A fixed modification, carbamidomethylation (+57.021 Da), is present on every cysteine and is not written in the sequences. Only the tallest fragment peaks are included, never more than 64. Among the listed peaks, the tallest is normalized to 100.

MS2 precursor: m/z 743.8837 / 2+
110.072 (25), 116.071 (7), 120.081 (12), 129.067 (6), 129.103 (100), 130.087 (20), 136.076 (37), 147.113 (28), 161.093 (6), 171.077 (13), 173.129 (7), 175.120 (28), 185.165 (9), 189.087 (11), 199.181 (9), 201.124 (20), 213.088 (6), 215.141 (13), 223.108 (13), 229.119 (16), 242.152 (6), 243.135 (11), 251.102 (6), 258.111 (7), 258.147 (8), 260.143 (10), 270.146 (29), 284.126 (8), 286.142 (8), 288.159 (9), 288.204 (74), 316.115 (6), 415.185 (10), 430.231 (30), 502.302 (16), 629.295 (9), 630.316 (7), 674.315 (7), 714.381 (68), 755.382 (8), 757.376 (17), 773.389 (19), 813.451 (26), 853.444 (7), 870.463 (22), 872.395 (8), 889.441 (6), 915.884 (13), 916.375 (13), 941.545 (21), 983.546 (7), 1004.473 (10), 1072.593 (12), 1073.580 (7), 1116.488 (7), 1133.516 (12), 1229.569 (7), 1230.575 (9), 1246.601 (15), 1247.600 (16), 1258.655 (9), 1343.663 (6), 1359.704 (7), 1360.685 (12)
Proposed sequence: VEGEMKVPDVDIR
How sure: 99%
Mods: none
Chemical formula: C63H107N17O22S
Calculated mass: 1485.7497 Da
Intensity explained: 35%
Bonds covered: 9 of 12
Protein match: Neuroblast differentiation-associated protein AHNAK (AHNAK, Q09666)
Residues: 2209-2221
Species: Homo sapiens
Measured neutral mass: 1485.753 Da
Fragment matches: y1 (175.120) | y2 (288.204) | y4 (502.302) | y6 (714.381) | y7 (813.451) | y8 (941.545) | y9 (1072.593) | y11 (1258.655) | b2 (229.119) | b3 (286.142) | b4 (415.185) | b6 (674.315) | b7 (773.389) | b7-H2O (755.382) | a2 (201.124) | a3 (258.147) | int EGE (316.115)

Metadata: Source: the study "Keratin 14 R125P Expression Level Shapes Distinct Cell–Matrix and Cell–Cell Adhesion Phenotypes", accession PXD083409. In terms of species, the sample is from Homo sapiens. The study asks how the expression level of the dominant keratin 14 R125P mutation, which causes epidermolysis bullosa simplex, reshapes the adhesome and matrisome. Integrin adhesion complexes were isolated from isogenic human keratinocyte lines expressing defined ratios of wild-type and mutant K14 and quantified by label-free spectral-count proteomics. Recorded for this sample: material: integrin adhesion complexes from keratinocytes; time: 72 h culture; extract: DTBP-crosslinked integrin adhesion complex isolation, in-gel trypsin digestion. Proteolysis was carried out with trypsin. Measured on Q Exactive HF.